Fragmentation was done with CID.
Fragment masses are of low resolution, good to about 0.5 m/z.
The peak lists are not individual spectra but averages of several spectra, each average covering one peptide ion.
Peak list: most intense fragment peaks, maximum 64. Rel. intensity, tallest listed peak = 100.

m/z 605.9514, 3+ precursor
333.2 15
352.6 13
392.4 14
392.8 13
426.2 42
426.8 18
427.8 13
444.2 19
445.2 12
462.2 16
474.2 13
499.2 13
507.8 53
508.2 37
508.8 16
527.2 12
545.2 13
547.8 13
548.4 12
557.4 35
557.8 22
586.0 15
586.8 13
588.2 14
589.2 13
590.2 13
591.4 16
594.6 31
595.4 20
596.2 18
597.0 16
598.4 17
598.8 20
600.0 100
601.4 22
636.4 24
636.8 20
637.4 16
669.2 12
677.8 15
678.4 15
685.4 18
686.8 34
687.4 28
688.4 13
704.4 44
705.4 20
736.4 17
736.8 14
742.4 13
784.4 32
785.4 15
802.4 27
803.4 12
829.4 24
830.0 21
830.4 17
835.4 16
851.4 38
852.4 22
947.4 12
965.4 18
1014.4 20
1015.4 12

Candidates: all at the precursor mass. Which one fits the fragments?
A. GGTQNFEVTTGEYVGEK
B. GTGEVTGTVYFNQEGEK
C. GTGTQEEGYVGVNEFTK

B
Matched b and y ion counts: 4 for A, 18 for B and 4 for C.

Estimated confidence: confident, 99%
Peaks accounted for: 333.2 (y3); 426.2 (b5-H2O or y7(2+)); 444.2 (b5); 462.2 (y4); 507.8 (y8(2+)); 545.2 (b6); 557.4 (y9(2+)); 600.0 (p-H2O(3+)); 636.4 (y11(2+)); 677.8 (b13(2+) or y12-H2O(2+)); 686.8 (y12(2+)); 704.4 (y6); 705.4 (y6 13C); 736.4 (y13(2+)); 742.4 (b14(2+)); 784.4 (b9-H2O); 785.4 (b9-H2O 13C); 802.4 (b9); 803.4 (b9 13C); 829.4 (y15(2+)); 835.4 (b16(2+)); 851.4 (y7); 852.4 (y7 13C); 965.4 (b10); 1014.4 (y8); 1015.4 (y8 13C)